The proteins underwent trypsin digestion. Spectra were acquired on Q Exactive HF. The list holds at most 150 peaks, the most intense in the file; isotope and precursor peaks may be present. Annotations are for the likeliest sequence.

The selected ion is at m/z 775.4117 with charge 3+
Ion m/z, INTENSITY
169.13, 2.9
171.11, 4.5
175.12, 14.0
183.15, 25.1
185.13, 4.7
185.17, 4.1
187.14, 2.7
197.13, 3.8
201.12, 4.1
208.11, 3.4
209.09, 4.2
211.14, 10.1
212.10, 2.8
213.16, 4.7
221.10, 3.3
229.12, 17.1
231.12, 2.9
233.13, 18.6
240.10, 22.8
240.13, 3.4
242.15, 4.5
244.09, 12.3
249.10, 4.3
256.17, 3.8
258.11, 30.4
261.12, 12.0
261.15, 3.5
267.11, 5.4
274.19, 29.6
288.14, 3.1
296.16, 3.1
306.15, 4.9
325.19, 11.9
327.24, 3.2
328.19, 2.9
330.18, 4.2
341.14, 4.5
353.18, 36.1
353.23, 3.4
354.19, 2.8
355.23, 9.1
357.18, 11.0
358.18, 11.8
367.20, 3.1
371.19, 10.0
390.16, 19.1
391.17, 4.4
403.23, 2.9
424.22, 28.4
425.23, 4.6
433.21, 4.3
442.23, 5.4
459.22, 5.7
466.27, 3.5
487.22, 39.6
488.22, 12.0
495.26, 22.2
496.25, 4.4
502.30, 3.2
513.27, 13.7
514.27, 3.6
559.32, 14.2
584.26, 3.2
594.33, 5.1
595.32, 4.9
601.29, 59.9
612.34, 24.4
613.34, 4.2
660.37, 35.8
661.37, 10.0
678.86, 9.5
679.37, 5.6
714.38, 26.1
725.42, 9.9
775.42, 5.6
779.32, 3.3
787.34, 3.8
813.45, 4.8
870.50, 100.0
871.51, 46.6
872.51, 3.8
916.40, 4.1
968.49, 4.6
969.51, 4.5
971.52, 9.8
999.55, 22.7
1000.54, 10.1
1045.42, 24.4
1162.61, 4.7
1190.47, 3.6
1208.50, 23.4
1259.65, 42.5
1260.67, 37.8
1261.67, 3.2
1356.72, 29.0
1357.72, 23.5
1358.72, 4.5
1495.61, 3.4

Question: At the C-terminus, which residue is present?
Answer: R, arginine.

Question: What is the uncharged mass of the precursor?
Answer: Neutral mass = 3 × (m/z − 1.00728) = 2323.213 Da.

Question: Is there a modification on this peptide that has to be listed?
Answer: No, none.

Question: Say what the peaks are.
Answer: y1 +R 175.12; y2 +V 274.19; y3 +E 403.23; y4 +V 502.30; y5 +G 559.32; y6 +T 660.37; y8 +PI 870.50; y9 +E 999.55; y11 +PY 1259.65; y12 +P 1356.72; y12(2+) 678.86; b2 +EQ 258.11; b3 +L 371.19; b4 +A 442.23; b5 +A 513.27; b6 +V 612.34; b7 +L 725.42; b9 +DQ 968.49; b11 +PP 1162.61; b2-18 240.10; b3-18 353.18; b4-18 424.22; b5-18 495.26; b6-18 594.33; b6-17 595.32; int AV 171.11; int PI-28 183.15; int LA 185.13; int VL-28 185.17; int LD-28 201.12; int PI 211.14; int VL 213.16; int LD 229.12; int PY-28 233.13; int QL 242.15; int DQ 244.09; int LAA 256.17; int PY 261.12; int VLD 328.19; int DQP 341.14; int LAAV 355.23; int LDQ 357.18; int PPY 358.18; int PYE 390.16; int PPYE 487.22; b3-18 isotope 354.19; int PYE isotope 391.17; int PPYE isotope 488.22; b5 isotope 514.27; b6 isotope 613.34; y6 isotope 661.37; y12(2+) isotope 679.37; y8 isotope 871.51; y8 2nd isotope 872.51; b9 isotope 969.51; y11 isotope 1260.67; y11 2nd isotope 1261.67; y12 isotope 1357.72; y12 2nd isotope 1358.72

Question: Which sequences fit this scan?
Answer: EQLAAVLDQPPYEPITGVEVR, 0.99
Apparently also in the isolation window: EHPEFFEEYFGTVIPAGDNK/3 at m/z 776.03, with y2 261.15; b2 267.11; y4 433.21; y6 601.29; y7 714.38; b6 787.34; y8 813.45; y10 971.52; b9 1208.50